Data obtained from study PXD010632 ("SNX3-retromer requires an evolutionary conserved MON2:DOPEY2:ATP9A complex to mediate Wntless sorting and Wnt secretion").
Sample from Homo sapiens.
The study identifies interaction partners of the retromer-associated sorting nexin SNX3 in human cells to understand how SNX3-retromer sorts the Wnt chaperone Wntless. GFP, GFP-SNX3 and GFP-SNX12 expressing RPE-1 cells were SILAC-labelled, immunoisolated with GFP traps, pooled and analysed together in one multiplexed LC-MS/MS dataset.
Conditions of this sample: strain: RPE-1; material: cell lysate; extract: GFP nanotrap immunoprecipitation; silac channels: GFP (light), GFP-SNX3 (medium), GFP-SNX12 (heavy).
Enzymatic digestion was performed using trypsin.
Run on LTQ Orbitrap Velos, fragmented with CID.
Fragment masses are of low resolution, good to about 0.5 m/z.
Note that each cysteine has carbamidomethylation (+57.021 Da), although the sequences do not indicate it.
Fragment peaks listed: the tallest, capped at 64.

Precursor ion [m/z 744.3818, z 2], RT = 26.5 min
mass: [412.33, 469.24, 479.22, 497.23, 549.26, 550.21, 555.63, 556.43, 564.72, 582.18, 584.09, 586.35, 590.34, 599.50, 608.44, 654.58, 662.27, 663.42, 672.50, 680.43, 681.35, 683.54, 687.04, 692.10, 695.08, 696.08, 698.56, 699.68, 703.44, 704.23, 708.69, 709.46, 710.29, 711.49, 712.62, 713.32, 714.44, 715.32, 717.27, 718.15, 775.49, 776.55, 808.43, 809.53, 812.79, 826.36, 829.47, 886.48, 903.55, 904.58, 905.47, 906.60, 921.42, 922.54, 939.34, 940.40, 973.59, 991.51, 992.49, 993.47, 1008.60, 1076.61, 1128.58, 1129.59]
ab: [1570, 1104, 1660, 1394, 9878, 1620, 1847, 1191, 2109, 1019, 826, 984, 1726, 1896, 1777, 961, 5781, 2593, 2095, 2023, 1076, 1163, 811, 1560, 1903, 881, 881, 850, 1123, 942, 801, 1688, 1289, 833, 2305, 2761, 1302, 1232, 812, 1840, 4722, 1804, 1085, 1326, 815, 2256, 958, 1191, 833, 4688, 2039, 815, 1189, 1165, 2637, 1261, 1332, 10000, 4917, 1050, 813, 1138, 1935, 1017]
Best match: SGGASHSELIHNLR(+10)
Match probability: 99%
PTMs: a heavy SILAC label on R14
Formula: C55[13C]6H100N18[15N]4O21
Share of listed intensity explained: 60%
Cleavages seen: 9 of 13
From protein: Protein-L-isoaspartate(D-aspartate) O-methyltransferase (PCMT1, P22061)
Residues: 5-18
Taxon: Homo sapiens
Precursor neutral mass: 1486.749 Da
What each peak is: 412.33 is y3 +NLR(+10) | 549.26 is y4 +H | 662.27 is y5 +I | 775.49 is y6 +L | 904.58 is y7 +E | 991.51 is y8 +S | 1128.58 is y9 +H | 608.44 is y10++ +S | 672.50 is y12++ +GA | 497.23 is b6 | 713.32 is b8 +SE | 826.36 is b9 +L | 939.34 is b10 +I | 886.48 is y7-H2O | 479.22 is b6-H2O | 921.42 is b10-H2O | 550.21 is y4 iso1 | 663.42 is y5 iso1 | 714.44 is b8 iso1 | 776.55 is y6 iso1 | 905.47 is y7 iso1 | 940.40 is b10 iso1 | 992.49 is y8 iso1 | 1129.59 is y9 iso1